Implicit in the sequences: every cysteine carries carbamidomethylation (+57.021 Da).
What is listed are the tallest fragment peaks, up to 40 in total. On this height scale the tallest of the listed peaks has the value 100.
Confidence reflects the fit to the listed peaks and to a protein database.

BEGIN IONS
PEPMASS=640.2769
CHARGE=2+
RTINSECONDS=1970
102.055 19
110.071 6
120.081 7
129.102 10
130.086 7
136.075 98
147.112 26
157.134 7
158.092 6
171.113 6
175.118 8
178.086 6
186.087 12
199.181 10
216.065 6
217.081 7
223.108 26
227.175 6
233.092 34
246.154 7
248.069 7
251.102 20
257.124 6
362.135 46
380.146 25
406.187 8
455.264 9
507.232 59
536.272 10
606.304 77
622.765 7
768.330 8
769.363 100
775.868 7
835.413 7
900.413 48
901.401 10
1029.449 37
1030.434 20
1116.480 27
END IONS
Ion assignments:
175.118	y1
246.154	y2
406.187	y3
507.232	y4
606.304	y5
769.363	y6
900.413	y7
1029.449	y8
1116.480	y9
251.102	b2
380.146	b3
158.092	y1-NH3
233.092	b2-H2O
362.135	b3-H2O
223.108	a2
217.081	internal-SE
102.055	imm E
136.075	imm Y
Interpretation: YSEMYVTCAR [99%]
Chemical formula: C54H82N14O18S2
Calculated monoisotopic mass: 1278.5373 Da
Bond coverage: 9 of 9
Protein: Regucalcin (RGN, Q15493)
Location: 255-264
Organism: Homo sapiens
Observed mass: 1278.539 Da
Order not fixed by the main ion series: none

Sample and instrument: Species: Homo sapiens. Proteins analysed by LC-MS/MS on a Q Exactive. Conditions of this sample: method: Q Exactive, LC-MS/MS. Which fragmentation method? HCD.